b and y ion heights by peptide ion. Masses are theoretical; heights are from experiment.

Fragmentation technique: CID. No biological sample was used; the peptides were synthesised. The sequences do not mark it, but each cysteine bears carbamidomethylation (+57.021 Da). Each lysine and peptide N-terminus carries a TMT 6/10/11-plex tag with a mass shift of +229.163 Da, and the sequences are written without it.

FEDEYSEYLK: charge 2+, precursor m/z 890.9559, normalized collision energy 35
<peaks>
376.276 Th, 29 <y1>
377.239 Th, 14 <b1>
489.360 Th, 15 <y2>
506.281 Th, 21 <b2>
621.308 Th, 100 <b3>
652.423 Th, 32 <y3>
750.351 Th, 28 <b4>
781.466 Th, 8 <y4>
868.498 Th, 21 <y5>
913.414 Th, 14 <b5>
1000.446 Th, 8 <b6>
1031.561 Th, 23 <y6>
1129.489 Th, 24 <b7>
1160.604 Th, 66 <y7>
1275.631 Th, 19 <y8>
1292.552 Th, 19 <b8>
1404.673 Th, 12 <y9>
1405.636 Th, 27 <b9>
</peaks>

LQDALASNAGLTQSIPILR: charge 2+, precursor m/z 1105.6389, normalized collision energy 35
<peaks>
343.254 Th, 7 <b1>
471.313 Th, 13 <b2>
498.340 Th, 40 <y4>
586.340 Th, 95 <b3>
611.424 Th, 5 <y5>
657.377 Th, 36 <b4>
698.456 Th, 10 <y6>
770.461 Th, 45 <b5>
812.973 Th, 2 <y16^2>
826.515 Th, 8 <y7>
841.498 Th, 39 <b6>
927.562 Th, 18 <y8>
928.530 Th, 17 <b7>
1040.646 Th, 5 <y9>
1042.573 Th, 20 <b8>
1113.610 Th, 7 <b9>
1168.705 Th, 16 <y11>
1170.632 Th, 6 <b10>
1282.748 Th, 18 <y12>
1283.716 Th, 18 <b11>
1369.780 Th, 46 <y13>
1384.763 Th, 7 <b12>
1440.817 Th, 47 <y14>
1512.822 Th, 6 <b13>
1553.901 Th, 21 <y15>
1599.854 Th, 10 <b14>
1624.938 Th, 100 <y16>
1712.938 Th, 23 <b15>
1739.965 Th, 17 <y17>
1868.024 Th, 15 <y18>
1923.075 Th, 3 <b17>
</peaks>

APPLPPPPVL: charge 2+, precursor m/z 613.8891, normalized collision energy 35
<peaks>
231.170 Th, 2 <y2>
301.207 Th, 34 <b1>
328.223 Th, 8 <y3>
398.260 Th, 2 <b2>
425.276 Th, 68 <y4>
522.329 Th, 47 <y5>
608.397 Th, 100 <b4>
619.381 Th, 51 <y6>
705.450 Th, 27 <b5>
802.502 Th, 6 <b6>
926.571 Th, 9 <y9>
1095.676 Th, 1 <b9>
</peaks>